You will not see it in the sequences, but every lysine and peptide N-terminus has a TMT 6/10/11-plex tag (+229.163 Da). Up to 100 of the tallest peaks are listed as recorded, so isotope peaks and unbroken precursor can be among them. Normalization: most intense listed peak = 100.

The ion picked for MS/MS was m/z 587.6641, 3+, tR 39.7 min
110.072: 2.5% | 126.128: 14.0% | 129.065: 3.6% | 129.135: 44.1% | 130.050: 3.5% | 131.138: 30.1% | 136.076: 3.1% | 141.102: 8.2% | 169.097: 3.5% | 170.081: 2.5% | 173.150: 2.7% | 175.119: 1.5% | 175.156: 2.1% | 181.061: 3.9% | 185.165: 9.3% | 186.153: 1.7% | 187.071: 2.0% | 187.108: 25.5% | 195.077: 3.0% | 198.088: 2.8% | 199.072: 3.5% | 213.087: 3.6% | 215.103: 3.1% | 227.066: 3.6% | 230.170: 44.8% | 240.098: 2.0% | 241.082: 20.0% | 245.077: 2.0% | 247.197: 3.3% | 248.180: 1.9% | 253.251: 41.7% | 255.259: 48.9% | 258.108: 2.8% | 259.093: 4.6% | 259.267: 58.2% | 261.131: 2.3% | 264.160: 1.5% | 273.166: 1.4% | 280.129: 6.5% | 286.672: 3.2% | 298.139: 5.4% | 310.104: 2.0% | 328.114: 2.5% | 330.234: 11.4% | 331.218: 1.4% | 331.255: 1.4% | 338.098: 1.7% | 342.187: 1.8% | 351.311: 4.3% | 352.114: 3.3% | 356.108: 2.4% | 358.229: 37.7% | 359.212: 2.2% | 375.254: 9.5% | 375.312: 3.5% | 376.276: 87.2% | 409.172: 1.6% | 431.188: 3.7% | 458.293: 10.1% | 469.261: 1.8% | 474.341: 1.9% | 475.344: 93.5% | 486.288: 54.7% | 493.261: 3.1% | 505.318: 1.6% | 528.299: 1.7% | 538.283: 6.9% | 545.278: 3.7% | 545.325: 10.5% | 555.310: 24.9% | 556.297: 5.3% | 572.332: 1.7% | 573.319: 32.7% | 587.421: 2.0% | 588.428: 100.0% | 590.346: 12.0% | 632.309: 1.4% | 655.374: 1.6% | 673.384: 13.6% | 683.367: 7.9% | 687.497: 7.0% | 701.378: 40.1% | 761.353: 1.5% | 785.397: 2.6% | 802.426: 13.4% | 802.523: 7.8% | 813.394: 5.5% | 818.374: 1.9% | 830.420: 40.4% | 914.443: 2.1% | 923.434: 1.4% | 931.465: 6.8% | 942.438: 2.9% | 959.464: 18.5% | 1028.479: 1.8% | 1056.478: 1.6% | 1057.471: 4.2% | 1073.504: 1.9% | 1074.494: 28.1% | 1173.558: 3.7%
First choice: QQSQEEN[+0.9840]VIVK, probability 99%
Elemental formula: C70[13C]8H131N17[15N]2O26
Monoisotopic mass: 1759.9722 Da
Precursor error: -1.0 ppm
Cleavages seen: 10 of 10
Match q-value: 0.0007
Neutral mass: 1759.970 Da
Peak annotations: 126.13 -> reporter ion, 129.14 -> reporter ion, 131.14 -> reporter ion, 187.11 -> int(N[+0.9840]V-28), 215.10 -> int(N[+0.9840]V), 227.07 -> int(EN[+0.9840]-18), 230.17 -> intact tag, 240.10 -> int(QE-18), 241.08 -> int(EE-18), 245.08 -> int(EN[+0.9840]), 258.11 -> int(QE), 259.09 -> int(EE), 330.23 -> a1, 358.23 -> b1, 376.28 -> y1, 458.29 -> a2, 469.26 -> b2-17, 475.34 -> y2, 486.29 -> b2, 545.33 -> a3, 555.31 -> b3-18, 556.30 -> b3-17, 573.32 -> b3, 673.38 -> a4, 683.37 -> b4-18, 687.50 -> y4, 701.38 -> b4, 802.43 -> a5, 802.52 -> y5, 813.39 -> b5-17, 830.42 -> b5, 931.47 -> a6, 942.44 -> b6-17, 959.46 -> b6, 1056.48 -> b7-18, 1057.47 -> b7-17, 1074.49 -> b7, 1173.56 -> b8

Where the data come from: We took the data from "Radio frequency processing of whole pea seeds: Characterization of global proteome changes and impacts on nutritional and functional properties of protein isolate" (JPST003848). The sample analysed here came from Lathyrus oleraceus subsp. oleraceus. Experimental condition: material: seed protein isolate. Proteolysis: trypsin. Data were collected on Q Exactive.